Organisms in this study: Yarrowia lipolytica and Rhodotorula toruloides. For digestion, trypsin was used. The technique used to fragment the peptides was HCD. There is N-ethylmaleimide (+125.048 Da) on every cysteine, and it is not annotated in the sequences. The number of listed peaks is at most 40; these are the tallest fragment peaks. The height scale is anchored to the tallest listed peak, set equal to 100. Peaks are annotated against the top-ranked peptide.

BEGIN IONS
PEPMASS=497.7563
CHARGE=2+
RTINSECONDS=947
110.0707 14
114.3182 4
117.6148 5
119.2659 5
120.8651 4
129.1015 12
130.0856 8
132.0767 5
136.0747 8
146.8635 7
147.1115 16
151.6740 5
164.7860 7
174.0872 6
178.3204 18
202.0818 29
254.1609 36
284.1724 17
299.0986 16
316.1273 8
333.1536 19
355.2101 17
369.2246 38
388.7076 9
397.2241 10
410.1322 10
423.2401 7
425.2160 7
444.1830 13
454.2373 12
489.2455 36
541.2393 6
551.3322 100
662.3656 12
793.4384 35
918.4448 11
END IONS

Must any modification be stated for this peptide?
None to report.

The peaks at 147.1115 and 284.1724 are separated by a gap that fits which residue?
Peak-to-peak difference 137.0609; matches histidine (H), residue mass 137.0589.

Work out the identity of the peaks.
y1 +K	147.1115
y2 +H	284.1724
y3 +A	355.2101
y5 +PV	551.3322
y7 +NQ	793.4384
y7^2+	397.2241
y8^2+ +N	454.2373
b2 +SN	202.0818
b3 +N	316.1273
b4 +Q	444.1830
b5 +P	541.2393
y1-H2O	129.1015
y1-NH3	130.0856
y6-NH3	662.3656
y7-NH3^2+	388.7076
b3-NH3	299.0986
a2	174.0872
prec-NH3^2+	489.2455
Imm-H	110.0707

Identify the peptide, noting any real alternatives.
SNNQPVAHK
Confidence: 0.99

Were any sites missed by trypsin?
No.

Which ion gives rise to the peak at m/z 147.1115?
The signal at m/z 147.1115 is annotated y1: the last residue (K), charge 1+.